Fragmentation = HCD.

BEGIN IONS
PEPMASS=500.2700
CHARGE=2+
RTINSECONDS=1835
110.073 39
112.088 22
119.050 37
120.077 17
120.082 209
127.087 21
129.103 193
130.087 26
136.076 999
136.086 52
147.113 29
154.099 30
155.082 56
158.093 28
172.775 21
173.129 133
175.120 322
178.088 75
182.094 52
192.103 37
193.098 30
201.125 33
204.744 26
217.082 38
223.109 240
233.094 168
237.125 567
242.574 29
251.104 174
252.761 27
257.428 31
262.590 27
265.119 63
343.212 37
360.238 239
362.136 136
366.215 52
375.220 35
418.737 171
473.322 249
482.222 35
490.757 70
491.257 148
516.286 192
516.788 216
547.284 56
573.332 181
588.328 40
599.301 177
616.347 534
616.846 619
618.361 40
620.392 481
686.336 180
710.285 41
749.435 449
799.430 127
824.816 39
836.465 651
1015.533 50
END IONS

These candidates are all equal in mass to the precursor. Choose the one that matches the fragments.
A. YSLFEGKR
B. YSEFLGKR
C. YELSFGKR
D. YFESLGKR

The answer is B. b and y ions matched in the spectrum: 7 for A, 9 for B, 4 for C and 5 for D.

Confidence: secure, 99%
What each peak is: y1 at 175.120, y3 at 360.238, y4 at 473.322, y5 at 620.392, y6 at 749.435, y6²⁺ at 375.220, y7 at 836.465, y7²⁺ at 418.737, b2 at 251.104, y1-NH3 at 158.093, y3-NH3 at 343.212, y6-H2O²⁺ at 366.215, b2-H2O at 233.094, b3-H2O at 362.136, a2 at 223.109, internal SE at 217.082, Imm-R-NH3 at 112.088, Imm-F at 120.082, Imm-Y at 136.076